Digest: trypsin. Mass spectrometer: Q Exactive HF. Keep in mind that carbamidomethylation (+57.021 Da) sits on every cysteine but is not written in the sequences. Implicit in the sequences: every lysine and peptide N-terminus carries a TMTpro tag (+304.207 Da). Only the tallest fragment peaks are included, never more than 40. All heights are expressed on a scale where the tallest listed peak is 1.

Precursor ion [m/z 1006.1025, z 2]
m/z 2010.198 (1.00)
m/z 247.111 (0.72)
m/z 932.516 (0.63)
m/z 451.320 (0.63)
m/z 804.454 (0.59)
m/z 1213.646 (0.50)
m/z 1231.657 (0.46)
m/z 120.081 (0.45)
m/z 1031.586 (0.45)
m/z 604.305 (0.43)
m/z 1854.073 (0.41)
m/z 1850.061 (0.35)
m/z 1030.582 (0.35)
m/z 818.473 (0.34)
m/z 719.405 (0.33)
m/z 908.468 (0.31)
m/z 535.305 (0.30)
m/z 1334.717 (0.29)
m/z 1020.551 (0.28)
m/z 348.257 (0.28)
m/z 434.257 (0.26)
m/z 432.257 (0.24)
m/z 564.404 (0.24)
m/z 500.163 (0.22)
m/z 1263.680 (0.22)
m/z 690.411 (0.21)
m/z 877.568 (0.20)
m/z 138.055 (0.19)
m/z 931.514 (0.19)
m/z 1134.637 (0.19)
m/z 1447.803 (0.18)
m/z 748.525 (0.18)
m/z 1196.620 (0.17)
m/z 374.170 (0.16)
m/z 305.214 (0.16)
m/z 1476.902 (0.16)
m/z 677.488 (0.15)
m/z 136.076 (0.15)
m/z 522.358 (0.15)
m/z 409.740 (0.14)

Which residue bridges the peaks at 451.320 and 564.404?
The step is 113.084; leucine or isoleucine (L/I) has residue mass 113.084 and matches it.

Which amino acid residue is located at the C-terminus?
The residue is lysine (K).

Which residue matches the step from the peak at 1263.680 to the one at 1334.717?
Gap of 71.037 observed, consistent with residue mass 71.037 for alanine (A).

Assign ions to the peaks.
451.320 y1 +K
564.404 y2 +L
677.488 y3 +L
748.525 y4 +A
877.568 y5 +E
1476.902 y10
434.257 b1 +E
535.305 b2 +T
908.468 b5 +PFE
1134.637 b7 +LI
1263.680 b8 +E
1334.717 b9 +A
1447.803 b10 +L
374.170 int PFE
120.081 immonium F
305.214 intact tag

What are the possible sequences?
1. ETPFELIEALLK: 0.99